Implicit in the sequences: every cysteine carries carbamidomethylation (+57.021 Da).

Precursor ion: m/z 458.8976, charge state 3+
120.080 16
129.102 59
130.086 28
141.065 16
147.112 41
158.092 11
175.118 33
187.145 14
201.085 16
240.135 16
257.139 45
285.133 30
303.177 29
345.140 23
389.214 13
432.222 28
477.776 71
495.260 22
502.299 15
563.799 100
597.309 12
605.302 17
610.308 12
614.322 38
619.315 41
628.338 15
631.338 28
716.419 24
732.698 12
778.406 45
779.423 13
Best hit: M(+15.99)TGDGRLPVEQR
Est. probability: 99%
Modified residues: oxidation on M1; Formula: C55H95N19O20S; Precursor mass error: -0.9 ppm; Intensity explained: 42%; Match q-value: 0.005; Source protein: Mitochondrial 2-oxoglutarate/malate carrier protein (misc-1, P90992); Location: 133-144; Protein's organism: Caenorhabditis elegans; Observed mass: 1373.671 Da; Residues whose order the peaks leave open: G3-D4, G5-L7, P8-V9
Matched peaks: y1 (175.118) | y2 (303.177) | y3 (432.222) | y5 (628.338) | y8(2+) (477.776) | y10(2+) (563.799) | y11(2+) (614.322) | y1-17 (158.092) | y4-18(2+) (257.139)

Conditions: The sample was taken from Caenorhabditis elegans. Experimental condition: material: embryos; treatment: heat stress (26 °C); extract: GFP-Trap immunoprecipitation. Cleaved with trypsin. Acquisition details: instrument Orbitrap Exploris 480, fragmentation HCD.